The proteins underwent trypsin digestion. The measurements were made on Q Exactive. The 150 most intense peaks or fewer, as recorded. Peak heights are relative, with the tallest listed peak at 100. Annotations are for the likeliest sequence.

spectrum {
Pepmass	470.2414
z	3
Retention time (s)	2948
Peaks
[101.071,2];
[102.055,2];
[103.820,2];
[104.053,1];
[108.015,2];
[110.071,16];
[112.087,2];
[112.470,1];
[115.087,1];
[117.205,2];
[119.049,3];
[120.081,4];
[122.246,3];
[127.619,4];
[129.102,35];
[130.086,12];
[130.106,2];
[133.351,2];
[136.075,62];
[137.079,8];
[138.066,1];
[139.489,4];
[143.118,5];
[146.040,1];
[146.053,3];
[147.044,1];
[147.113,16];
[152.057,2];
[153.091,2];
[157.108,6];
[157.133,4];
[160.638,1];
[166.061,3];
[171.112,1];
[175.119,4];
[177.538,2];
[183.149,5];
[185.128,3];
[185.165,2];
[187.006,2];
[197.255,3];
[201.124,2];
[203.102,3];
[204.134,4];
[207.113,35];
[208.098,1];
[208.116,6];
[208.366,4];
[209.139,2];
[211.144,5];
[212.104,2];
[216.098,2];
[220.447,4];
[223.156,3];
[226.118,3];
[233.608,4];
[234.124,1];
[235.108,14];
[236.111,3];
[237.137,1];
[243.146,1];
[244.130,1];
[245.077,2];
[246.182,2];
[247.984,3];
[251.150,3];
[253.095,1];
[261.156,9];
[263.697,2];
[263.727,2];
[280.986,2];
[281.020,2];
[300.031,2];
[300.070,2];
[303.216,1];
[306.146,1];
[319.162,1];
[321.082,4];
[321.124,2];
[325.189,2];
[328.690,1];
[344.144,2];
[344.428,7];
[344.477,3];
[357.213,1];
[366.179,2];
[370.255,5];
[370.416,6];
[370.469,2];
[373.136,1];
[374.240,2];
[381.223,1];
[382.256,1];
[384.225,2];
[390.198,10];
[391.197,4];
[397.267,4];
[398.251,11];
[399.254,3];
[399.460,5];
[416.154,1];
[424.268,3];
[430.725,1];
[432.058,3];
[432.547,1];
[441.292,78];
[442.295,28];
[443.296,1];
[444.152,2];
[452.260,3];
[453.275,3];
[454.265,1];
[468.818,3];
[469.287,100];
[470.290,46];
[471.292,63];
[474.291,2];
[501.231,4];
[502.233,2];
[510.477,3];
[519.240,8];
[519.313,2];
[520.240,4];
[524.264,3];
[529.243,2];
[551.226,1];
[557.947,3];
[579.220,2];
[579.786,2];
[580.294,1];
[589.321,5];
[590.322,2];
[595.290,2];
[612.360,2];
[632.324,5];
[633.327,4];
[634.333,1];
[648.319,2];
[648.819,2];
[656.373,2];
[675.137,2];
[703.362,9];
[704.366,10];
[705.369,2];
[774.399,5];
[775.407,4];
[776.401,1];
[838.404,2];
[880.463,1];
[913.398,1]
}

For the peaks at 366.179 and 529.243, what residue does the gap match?
Subtraction gives 163.064, which matches the residue mass of tyrosine (Y) (163.063).

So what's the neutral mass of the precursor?
(m/z − 1.00728) × 3 = 1407.702 Da.

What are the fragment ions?
147.113 [y1+], 246.182 [y2+], 474.291 [y4+], 589.321 [y5+], 579.786 [y9++], 648.319 [y10++], 432.547 [y10+++], 251.150 [b2+], 366.179 [b3+], 529.243 [b4+], 129.102 [y1-H2O+], 130.086 [y1-NH3+], 223.156 [a2+], 344.144 [int DEV], 579.220 [int HDYY], 102.055 [immonium E], 110.071 [immonium H], 136.075 [immonium Y], 130.106 [y1-H2O+ M+1], 137.079 [immonium Y M+1], 590.322 [y5+ M+1], 648.819 [y10++ M+1]

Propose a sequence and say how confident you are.
LHDYYKDEVVK (0.99)